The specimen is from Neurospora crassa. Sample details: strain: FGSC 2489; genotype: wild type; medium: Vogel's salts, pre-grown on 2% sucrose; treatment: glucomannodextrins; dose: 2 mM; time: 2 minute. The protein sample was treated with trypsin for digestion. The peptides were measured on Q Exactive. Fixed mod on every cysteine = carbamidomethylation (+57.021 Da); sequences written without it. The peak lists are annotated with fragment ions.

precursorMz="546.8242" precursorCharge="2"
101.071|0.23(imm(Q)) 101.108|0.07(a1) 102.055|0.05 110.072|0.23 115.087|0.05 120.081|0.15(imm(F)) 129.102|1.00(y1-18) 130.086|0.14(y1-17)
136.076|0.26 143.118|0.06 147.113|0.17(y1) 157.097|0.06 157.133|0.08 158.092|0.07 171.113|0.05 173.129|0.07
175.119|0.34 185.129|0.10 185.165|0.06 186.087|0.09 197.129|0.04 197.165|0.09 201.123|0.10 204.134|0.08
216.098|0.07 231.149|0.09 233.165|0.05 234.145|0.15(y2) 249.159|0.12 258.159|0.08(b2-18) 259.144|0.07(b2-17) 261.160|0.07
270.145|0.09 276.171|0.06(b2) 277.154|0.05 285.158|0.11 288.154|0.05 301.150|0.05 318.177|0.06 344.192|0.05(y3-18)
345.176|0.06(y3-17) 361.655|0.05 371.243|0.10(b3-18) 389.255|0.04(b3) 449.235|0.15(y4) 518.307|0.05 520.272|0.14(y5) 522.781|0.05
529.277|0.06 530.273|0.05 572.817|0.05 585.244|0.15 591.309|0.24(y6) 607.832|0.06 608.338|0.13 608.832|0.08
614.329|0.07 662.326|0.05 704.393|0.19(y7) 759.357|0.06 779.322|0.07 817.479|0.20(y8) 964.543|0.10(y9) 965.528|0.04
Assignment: KFLLAASQSK - 0.99
Monoisotopic mass: 1091.6339 Da
Precursor error: -0.0 ppm
Share of listed intensity explained: 48%
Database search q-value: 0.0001
Species: Neurospora crassa
Neutral mass: 1091.634 Da
Order not shown by the fragments: S7-Q8